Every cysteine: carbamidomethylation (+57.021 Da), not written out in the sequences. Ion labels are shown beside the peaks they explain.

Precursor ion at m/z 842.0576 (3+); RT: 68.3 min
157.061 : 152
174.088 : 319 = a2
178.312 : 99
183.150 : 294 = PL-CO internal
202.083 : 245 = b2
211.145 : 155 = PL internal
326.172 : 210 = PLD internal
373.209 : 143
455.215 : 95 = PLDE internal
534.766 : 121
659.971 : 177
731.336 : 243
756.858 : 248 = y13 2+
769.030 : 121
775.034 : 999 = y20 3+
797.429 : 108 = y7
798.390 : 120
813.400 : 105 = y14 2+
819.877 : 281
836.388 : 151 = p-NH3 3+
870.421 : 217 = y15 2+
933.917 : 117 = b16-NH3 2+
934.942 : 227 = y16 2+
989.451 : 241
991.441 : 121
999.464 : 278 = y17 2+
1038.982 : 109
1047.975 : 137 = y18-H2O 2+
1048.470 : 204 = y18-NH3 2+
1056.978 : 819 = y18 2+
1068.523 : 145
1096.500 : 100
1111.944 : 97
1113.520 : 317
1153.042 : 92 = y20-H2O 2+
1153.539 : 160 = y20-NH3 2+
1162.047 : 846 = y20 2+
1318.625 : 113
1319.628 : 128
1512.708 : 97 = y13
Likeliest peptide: NSPLDEENLTQENQDRGTHVDL (prob. 90%)
Chemical formula: C102H162N32O43 | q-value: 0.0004 | Protein match: Alpha-1-antichymotrypsin (SERPINA3, P01011) | Organism: Homo sapiens | Observed mass: 2523.151 Da | Order taken from the database: N1-S2, P3-L4, T10-D15, R16-L22

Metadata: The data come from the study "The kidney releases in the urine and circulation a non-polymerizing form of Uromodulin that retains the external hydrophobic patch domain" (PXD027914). Taxon: Homo sapiens. The sample: method: Orbitrap Fusion Lumos, chymotrypsin digest, EThcD. Proteolysis: chymotrypsin. Frag. method: HCD.